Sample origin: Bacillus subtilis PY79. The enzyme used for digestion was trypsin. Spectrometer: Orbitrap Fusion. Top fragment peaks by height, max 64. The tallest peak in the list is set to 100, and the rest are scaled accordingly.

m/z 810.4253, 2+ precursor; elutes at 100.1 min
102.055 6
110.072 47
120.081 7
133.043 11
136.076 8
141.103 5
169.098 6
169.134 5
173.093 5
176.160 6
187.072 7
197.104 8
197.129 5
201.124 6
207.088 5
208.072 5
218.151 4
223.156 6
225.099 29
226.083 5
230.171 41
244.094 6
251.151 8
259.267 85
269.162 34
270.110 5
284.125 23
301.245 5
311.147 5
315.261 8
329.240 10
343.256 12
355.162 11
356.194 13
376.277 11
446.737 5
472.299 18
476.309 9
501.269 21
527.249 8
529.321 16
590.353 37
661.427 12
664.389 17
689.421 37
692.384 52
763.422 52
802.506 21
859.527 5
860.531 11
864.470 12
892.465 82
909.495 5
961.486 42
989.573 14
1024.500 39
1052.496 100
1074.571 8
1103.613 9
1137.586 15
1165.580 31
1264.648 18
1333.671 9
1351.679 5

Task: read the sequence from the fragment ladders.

Precursor: m/z 810.4253; charge: 2+; neutral mass: 1618.836 Da.

b ions in order from the N-terminus, measured from a proton (1.007):
b1 343.256: +342.249 = L/I with the terminal +229.16
b2 472.299: +129.043 = E
b3 529.321: +57.022 = G
b4 692.384: +163.063 = Y
b5 763.422: +71.038 = A
b6 892.465: +129.043 = E
b7 1052.496: +160.031 = C(+57.02)
b8 1165.580: +113.084 = L/I
b9 1264.648: +99.068 = V
b10 1351.679: +87.031 = S
Taking water and the last b ion from MH+ leaves 250.15 = a gap that may be H + L/I (this step gives no order)

Sequence with mass gaps: [TMT6plex]-LEGYAEC[Carbamidomethyl]LVS<gap 250.15>. L = Leu or Ile.

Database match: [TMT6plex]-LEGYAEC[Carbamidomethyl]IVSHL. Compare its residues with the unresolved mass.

The gap of 250.15 is HL, calculated 250.143.
Its calculated mass is 1618.823 Da, and the precursor gives 1618.836.

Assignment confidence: 90%
Peak assignments:
  269.162 y2
  356.194 y3
  343.256 b1
  472.299 b2
  529.321 b3
  692.384 b4
  763.422 b5
  892.465 b6
  1052.496 b7
  1165.580 b8
  1264.648 b9
  1351.679 b10
  251.151 y2-H2O
  1333.671 b10-H2O
  315.261 a1
  664.389 a4
  864.470 a6
  1024.500 a7
  1137.586 a8
  187.072 int. EG
  197.104 int. SH-CO
  207.088 int. SH-H2O
  225.099 int. SH
  102.055 immonium E
  110.072 immonium H
  133.043 immonium C(cam)
  136.076 immonium Y
  230.171 intact tag